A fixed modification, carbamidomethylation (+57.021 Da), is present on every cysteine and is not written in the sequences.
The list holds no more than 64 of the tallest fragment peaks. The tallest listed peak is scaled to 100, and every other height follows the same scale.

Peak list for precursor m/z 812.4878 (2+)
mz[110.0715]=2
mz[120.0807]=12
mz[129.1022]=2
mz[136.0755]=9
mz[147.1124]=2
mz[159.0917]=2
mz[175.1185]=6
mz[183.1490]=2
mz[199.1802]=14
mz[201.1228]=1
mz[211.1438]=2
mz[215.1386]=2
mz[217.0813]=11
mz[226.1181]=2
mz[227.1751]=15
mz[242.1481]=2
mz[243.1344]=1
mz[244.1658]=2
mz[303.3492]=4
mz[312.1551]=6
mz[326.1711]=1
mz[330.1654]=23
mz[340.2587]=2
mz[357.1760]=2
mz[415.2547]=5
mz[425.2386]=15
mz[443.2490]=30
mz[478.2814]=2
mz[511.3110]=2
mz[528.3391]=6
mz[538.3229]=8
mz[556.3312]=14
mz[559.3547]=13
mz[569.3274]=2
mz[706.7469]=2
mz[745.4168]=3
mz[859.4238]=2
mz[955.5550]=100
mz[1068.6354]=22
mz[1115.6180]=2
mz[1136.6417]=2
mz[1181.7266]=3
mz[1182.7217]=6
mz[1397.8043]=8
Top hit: LISEIIPLADVAITR (0.99)
Mods: none; Formula: C74H130N18O22; Share of listed intensity explained: 85%; Cleavages seen: 7 of 14; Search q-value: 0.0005
Peaks accounted for: 175.1185 is y1; 183.1490 is IP-CO internal; 199.1802 is a2; 201.1228 is IS internal; 211.1438 is IP internal; 215.1386 is IT internal; 217.0813 is SE internal; 227.1751 is b2; 243.1344 is EI internal; 312.1551 is ISE-H2O internal; 330.1654 is ISE internal; 357.1760 is ADVA internal; 415.2547 is a4; 425.2386 is b4-H2O; 443.2490 is b4; 478.2814 is y9^2+; 528.3391 is a5; 538.3229 is b5-H2O; 556.3312 is b5; 559.3547 is y5; 745.4168 is y7; 955.5550 is y9; 1068.6354 is y10; 1181.7266 is y11; 1397.8043 is y13

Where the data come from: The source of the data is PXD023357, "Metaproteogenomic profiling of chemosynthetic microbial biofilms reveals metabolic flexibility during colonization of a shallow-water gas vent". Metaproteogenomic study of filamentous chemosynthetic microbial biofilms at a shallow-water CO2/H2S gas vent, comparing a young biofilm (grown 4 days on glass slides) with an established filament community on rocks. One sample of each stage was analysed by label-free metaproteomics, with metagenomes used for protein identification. The protease used was trypsin.